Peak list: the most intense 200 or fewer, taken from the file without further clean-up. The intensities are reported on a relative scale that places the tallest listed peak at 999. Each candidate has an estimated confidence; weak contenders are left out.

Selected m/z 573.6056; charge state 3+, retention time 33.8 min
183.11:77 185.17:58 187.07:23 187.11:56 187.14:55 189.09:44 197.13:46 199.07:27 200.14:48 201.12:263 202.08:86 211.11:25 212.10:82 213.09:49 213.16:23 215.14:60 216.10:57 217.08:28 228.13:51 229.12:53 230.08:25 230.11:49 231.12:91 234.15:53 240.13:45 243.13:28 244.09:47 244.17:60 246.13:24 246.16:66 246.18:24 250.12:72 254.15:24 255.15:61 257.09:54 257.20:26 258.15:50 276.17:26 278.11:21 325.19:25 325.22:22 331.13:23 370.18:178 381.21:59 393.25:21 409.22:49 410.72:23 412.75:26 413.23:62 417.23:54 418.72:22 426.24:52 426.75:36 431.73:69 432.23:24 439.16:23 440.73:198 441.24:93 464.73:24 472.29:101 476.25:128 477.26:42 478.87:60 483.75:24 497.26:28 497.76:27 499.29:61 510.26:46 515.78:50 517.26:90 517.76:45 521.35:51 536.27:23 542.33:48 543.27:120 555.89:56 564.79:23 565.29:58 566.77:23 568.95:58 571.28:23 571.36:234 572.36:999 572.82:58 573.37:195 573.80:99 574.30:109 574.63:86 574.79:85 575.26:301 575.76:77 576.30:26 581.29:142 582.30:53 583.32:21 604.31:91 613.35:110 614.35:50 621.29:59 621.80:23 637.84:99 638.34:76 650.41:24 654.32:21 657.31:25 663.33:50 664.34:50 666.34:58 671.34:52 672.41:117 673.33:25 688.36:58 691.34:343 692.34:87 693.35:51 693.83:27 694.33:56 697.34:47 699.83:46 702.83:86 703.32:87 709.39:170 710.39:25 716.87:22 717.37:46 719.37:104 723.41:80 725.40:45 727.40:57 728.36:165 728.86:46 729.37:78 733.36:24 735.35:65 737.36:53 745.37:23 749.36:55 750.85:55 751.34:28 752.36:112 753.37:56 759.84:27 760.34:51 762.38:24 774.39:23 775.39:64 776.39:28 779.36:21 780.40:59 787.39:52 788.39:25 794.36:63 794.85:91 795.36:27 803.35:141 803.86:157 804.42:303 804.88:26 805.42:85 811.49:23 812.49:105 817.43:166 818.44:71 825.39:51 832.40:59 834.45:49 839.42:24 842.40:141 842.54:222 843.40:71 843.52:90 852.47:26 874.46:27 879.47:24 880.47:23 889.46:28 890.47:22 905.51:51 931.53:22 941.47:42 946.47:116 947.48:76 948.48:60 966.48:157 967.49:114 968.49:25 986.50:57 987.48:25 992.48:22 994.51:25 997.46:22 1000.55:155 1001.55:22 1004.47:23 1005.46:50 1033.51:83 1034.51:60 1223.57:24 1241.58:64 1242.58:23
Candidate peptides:
  ISNYGW(diox)DQSDKFVK, 90%
Formula: C77H111N19O26 | Calculated mass: 1717.7948 Da | Intensity explained: 14% | Neutral mass: 1717.795 Da
Peak identities: 183.11: b2-H2O, 197.13: y3^2+, 201.12: b2, 246.18: y2, 393.25: y3, 417.23: y7-H2O^2+, 426.24: y7^2+, 426.75: y7^2+ isotope, 483.75: y8^2+, 521.35: y4, 621.29: y10^2+, 621.80: y10^2+ isotope, 693.83: y11-H2O^2+, 702.83: y11^2+, 723.41: y6, 750.85: y12-H2O^2+, 751.34: y12-NH3^2+, 759.84: y12^2+, 794.36: y13-H2O^2+, 794.85: y13-NH3^2+, 795.36: y13-NH3^2+ isotope, 803.35: y13^2+, 803.86: y13^2+ isotope, 834.45: y7-NH3, 966.48: y8, 967.49: y8 isotope, 1223.57: y10-H2O, 1241.58: y10

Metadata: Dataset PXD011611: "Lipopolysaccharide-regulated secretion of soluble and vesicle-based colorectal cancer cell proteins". Sample from Homo sapiens. Conditions of this sample: health: colorectal cancer. Protease for the digest: trypsin. Spectra were recorded on Q Exactive using HCD fragmentation.